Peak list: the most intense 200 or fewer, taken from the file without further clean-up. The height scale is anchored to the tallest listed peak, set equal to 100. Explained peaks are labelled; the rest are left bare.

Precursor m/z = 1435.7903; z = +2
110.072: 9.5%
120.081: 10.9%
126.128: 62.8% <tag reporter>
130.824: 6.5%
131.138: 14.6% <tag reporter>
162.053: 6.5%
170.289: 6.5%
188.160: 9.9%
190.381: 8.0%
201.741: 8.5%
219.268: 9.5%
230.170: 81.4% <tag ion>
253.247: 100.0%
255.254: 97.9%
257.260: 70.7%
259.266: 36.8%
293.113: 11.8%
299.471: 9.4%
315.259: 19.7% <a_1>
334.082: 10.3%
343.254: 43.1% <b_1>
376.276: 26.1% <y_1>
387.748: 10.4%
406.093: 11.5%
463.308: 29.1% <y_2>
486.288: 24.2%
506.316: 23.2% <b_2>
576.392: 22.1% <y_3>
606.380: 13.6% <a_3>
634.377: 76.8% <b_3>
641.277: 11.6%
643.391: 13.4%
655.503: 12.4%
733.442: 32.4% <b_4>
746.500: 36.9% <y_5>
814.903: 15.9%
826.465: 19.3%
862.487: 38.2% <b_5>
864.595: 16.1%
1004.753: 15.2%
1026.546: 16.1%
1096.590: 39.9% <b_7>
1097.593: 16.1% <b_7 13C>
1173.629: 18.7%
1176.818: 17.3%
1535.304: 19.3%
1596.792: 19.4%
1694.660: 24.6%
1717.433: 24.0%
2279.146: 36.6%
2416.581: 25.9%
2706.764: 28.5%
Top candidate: [TMT6plex]-LYQVEYAMEAIGNAGTAIGILSK[TMT6plex] (0.90)
Molecular formula: C124[13C]8H214N28[15N]2O38S | Error: -0.2 ppm | Intensity explained: 42% | Bonds covered: 10 of 22 | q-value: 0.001 | Precursor neutral mass: 2869.566 Da

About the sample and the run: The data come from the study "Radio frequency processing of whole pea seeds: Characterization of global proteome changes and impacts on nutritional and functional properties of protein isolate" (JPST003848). The sample was sourced from Lathyrus oleraceus subsp. oleraceus. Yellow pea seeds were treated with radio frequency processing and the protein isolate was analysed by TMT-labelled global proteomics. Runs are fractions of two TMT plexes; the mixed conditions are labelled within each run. Sample details: material: seed protein isolate. Peptides were generated by digestion with trypsin. Instrument for these spectra: Q Exactive.